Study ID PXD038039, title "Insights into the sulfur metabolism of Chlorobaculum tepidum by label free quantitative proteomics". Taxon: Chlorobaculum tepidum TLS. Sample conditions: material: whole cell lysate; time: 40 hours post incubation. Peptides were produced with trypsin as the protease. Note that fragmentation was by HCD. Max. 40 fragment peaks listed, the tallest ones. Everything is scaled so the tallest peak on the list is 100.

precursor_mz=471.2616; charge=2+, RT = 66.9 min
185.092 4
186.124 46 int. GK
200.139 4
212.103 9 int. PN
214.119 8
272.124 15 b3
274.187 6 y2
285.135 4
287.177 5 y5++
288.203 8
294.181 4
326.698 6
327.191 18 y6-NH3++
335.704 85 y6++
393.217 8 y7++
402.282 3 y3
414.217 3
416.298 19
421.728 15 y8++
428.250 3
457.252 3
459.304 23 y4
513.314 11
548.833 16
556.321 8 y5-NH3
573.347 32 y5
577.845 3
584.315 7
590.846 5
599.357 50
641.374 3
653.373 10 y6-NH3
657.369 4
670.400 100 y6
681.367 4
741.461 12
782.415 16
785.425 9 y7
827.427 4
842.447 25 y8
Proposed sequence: VGDPNGKVR
Reliability: confident, 99%
Modifications: none; Elemental formula: C39H68N14O13; Calculated mass: 940.5090 Da; Bonds covered: 7 of 8; From protein: Peroxiredoxin (CT1747, Q8KBN8); Residues: 123-131; Termini: one end was not made by the enzyme; Residues the ladder does not order: V8-R9